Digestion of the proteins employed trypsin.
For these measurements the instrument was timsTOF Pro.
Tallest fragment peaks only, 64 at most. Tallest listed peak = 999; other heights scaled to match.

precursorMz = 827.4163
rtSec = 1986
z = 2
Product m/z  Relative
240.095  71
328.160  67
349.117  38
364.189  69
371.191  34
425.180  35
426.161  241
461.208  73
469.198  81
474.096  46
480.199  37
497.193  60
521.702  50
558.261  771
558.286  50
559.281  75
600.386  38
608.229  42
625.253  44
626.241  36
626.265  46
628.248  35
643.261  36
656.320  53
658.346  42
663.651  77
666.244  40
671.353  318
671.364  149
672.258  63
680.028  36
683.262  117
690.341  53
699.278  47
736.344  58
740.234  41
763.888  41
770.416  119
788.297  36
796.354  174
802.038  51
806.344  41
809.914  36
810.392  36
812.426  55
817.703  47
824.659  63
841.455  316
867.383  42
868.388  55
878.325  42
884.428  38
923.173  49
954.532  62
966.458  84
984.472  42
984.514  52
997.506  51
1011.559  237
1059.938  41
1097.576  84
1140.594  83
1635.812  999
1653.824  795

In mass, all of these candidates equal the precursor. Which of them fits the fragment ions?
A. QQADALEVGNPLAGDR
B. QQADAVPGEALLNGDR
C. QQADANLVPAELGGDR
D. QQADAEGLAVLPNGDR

D.

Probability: 99%
What each peak is:
m/z 240.095: b2-NH3
m/z 328.160: b3
m/z 371.191: int AEGL
m/z 425.180: b4-H2O
m/z 426.161: b4-NH3
m/z 461.208: y4
m/z 497.193: b5-NH3
m/z 558.261: y5
m/z 625.253: b6-H2O
m/z 626.241: b6-NH3
m/z 643.261: b6
m/z 671.353: y6
m/z 683.262: b7-NH3
m/z 690.341: y14-H2O^2
m/z 770.416: y7
m/z 796.354: b8-NH3
m/z 841.455: y8
m/z 867.383: b9-NH3
m/z 884.428: b9
m/z 954.532: y9
m/z 966.458: b10-NH3
m/z 1011.559: y10
m/z 1140.594: y11
m/z 1653.824: precursor